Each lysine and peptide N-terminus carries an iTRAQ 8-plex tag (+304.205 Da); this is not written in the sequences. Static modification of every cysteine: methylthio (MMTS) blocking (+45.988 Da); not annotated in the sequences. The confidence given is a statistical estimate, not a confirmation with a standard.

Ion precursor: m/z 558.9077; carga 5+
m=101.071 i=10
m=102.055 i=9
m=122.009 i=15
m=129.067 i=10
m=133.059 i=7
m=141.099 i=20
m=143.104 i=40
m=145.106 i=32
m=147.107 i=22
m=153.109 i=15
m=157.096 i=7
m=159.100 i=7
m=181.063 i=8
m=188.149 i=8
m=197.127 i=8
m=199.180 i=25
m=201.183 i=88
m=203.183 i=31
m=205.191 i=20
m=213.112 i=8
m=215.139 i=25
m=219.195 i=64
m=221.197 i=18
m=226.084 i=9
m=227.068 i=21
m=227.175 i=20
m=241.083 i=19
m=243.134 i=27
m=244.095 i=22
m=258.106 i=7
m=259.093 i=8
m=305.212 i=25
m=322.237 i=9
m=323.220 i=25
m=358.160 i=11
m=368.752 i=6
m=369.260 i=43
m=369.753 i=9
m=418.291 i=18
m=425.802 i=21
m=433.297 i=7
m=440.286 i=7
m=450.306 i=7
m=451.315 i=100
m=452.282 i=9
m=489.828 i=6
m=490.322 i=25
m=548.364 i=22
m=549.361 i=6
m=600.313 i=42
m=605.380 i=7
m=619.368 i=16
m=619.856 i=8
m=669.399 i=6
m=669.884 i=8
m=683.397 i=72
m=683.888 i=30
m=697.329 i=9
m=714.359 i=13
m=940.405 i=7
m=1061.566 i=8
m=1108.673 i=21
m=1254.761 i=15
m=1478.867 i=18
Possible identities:
* KLEEEQIILEDQNCK [99%]
Chemical formula: C99[13C]21H204N29[15N]3O38S2
Precursor mass error: -1.8 ppm
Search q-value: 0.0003
Source protein: Myosin-9 (MYH9, P35579)
Organism: Homo sapiens
Residues whose order the peaks leave open: I8-Q12
Identified fragments: [(101.071, "Q immonium"), (102.055, "E immonium"), (305.212, "tag ion"), (358.160, "LED internal"), (369.260, "b1++"), (425.802, "b2++"), (451.315, "y1"), (490.322, "b3++"), (600.313, "y2"), (619.368, "b5++"), (683.397, "b6++"), (697.329, "y3-NH3"), (714.359, "y3"), (940.405, "y5-NH3"), (1108.673, "b4"), (1478.867, "b7")]

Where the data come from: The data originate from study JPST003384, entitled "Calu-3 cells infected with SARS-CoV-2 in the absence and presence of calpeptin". The specimen is from Homo sapiens. Proteins were subjected to digestion with trypsin. Analysis was carried out on TripleTOF 5600.